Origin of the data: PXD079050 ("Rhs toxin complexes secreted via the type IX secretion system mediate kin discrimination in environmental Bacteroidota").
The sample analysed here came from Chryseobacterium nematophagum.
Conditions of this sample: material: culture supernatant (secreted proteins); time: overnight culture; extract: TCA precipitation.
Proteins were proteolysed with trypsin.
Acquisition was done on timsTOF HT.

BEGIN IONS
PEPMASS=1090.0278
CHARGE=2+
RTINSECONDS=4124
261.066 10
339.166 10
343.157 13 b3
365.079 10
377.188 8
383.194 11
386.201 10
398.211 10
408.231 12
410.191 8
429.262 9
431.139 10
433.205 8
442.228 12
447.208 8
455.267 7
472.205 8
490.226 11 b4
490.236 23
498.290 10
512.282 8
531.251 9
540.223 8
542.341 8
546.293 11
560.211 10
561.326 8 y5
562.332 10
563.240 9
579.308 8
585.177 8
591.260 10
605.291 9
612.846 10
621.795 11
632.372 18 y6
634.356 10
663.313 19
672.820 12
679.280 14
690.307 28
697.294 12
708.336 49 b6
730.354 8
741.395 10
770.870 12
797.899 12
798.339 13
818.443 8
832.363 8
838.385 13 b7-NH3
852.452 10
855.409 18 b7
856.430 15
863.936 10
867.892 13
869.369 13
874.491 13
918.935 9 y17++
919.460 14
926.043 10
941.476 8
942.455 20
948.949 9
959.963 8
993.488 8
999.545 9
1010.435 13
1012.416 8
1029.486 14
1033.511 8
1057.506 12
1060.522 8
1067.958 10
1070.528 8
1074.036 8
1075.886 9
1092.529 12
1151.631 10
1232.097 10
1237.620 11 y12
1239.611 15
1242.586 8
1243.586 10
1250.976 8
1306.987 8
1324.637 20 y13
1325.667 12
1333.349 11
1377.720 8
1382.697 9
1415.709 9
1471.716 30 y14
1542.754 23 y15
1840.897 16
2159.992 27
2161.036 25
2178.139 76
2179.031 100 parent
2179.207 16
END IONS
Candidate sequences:
1) NDIFFAFSGDTFNAATLAEK [90%]
Modifications: none
Precursor mass error: +6.5 ppm
Backbone bonds with an ion: 8 of 19
From protein: UDP-N-acetylmuramoyl-tripeptide--D-alanyl-D-alanine ligase (murF, A0A3M7LBW2)
Protein's organism: Chryseobacterium nematophagum
Precursor neutral mass: 2178.041 Da
Residues the ladder does not order: N1-I3, G9-A14, T16-K20